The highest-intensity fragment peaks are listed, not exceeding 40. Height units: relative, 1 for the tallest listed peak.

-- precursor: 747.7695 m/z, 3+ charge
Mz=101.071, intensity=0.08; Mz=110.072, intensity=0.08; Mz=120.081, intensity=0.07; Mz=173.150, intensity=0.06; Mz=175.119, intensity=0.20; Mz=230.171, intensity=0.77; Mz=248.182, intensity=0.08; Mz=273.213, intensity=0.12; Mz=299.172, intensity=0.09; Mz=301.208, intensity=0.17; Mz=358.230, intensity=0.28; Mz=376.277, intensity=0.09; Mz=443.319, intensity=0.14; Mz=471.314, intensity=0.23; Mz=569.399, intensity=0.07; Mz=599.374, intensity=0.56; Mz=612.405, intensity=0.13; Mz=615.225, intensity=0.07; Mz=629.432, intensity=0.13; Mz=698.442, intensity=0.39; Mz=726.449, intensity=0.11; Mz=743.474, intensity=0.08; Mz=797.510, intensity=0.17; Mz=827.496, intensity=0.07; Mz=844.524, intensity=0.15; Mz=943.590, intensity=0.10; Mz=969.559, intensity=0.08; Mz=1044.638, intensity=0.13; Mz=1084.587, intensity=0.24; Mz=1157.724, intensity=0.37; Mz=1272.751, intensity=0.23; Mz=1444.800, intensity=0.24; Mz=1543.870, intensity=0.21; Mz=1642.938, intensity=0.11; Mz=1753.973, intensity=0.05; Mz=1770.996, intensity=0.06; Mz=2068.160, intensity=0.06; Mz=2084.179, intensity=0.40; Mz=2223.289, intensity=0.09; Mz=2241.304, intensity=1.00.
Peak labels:
- 175.119: y1 +R
- 629.432: y3 +PK[TMT6plex]
- 743.474: y4 +N
- 844.524: y5 +T
- 943.590: y6 +V
- 1044.638: y7 +T
- 1157.724: y8 +L
- 1272.751: y9 +D
- 1444.800: y11 +GD
- 1543.870: y12 +V
- 1642.938: y13 +V
- 1770.996: y14 +Q
- 301.208: b1 +[TMT6plex]-A
- 358.230: b2 +G
- 471.314: b3 +I
- 599.374: b4 +Q
- 698.442: b5 +V
- 797.510: b6 +V
- 969.559: b8 +GD
- 1084.587: b9 +D
- 612.405: y3-NH3
- 726.449: y4-NH3
- 827.496: y5-NH3
- 1753.973: y14-NH3
- 273.213: a1
- 443.319: a3
- 2241.304: precursor
- 299.172: GIQ internal
- 101.071: imm(Q)
- 230.171: whole tag
Ranked matches:
* [TMT6plex]-AGIQVVGDDLTVTNPK[TMT6plex]R (confidence 0.99)
Modifications: a TMT 6/10/11-plex tag on the N-terminus and a TMT 6/10/11-plex tag on K16
Calculated mass: 2240.2894 Da
Intensity explained: 86%
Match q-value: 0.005
Protein: Alpha-enolase (ENO1, P06733)
Organism: Homo sapiens
Neutral mass: 2240.287 Da
Specificity: one end was not made by the enzyme
Stretches of unproven order: G7-D8, P15-K16

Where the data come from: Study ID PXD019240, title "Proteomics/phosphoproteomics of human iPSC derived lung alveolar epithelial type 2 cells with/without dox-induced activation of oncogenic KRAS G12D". The sample was sourced from Homo sapiens. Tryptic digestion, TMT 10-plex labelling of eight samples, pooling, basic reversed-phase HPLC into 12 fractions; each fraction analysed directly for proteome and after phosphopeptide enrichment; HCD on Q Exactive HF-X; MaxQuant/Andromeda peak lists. Experimental condition: strain: iPSC line with NKX2-1 GFP and SFTPC tdTomato reporters; material: iPSC-derived alveolar epithelial type 2 cells; genotype: doxycycline-inducible KRAS G12D in AAVS1; extract: whole proteome; tmt mix: doxycycline vs vehicle. Proteins were proteolysed with trypsin. Instrument | Q Exactive HF-X. Where isotope peaks gave a fragment's charge, it was converted to its singly charged m/z.